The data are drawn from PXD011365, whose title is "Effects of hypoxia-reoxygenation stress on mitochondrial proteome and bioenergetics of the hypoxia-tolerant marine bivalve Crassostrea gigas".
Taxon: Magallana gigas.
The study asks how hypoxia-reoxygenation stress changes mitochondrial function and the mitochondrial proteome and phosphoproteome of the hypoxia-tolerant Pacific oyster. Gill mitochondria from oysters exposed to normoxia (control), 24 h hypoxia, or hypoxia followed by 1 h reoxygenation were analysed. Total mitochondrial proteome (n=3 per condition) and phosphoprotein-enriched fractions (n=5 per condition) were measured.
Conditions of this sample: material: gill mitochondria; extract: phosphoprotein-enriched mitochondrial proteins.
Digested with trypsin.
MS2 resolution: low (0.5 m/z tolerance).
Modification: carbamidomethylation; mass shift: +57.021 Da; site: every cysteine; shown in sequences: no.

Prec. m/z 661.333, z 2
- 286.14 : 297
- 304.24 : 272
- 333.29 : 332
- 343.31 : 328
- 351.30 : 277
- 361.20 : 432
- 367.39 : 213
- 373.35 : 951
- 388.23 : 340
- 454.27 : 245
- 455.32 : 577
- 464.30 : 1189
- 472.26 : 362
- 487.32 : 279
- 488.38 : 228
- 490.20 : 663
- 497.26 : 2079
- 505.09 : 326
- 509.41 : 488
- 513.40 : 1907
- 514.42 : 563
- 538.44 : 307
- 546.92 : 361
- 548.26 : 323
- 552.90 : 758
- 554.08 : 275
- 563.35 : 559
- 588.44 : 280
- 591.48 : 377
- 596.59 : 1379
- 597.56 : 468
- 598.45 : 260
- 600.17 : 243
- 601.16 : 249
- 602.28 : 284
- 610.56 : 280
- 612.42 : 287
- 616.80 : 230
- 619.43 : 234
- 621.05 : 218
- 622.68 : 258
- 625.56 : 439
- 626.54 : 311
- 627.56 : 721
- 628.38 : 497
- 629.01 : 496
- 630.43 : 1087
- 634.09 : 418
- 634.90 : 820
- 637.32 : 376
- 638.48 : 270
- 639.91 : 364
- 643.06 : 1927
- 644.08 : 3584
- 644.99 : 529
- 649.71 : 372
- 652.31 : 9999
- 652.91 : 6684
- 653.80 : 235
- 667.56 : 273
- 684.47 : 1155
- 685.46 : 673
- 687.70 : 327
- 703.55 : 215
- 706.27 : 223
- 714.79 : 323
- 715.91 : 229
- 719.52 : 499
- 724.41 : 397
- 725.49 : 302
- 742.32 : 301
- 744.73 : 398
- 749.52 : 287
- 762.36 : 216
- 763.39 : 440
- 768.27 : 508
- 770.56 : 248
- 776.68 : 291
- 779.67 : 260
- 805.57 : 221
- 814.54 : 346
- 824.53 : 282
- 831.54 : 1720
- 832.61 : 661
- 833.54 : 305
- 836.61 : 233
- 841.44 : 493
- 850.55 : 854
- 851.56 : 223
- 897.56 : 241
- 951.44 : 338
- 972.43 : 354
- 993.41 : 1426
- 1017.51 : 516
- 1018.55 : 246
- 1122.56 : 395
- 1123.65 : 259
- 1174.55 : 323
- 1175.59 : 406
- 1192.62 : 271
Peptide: QAGNTSTVVMWK
Probability: 99%
Formula: C57H92N16O18S
Explained intensity: 26%
Cleavages seen: 6 of 11
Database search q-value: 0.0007
Neutral mass: 1320.651 Da
Stretches of unproven order: Q1-A2, G3-T5, T7-V8, W11-K12
Interpreted peaks:
652.31 precursor-H2O++
464.30 y3
373.35 y6-H2O++
850.55 y7
455.32 b5-NH3
563.35 y4
841.44 b9-NH3
763.39 y6
1122.56 y10
472.26 b5
333.29 y2
343.31 a4
1123.65 y10 M+1
454.27 b5-H2O
851.56 y7 M+1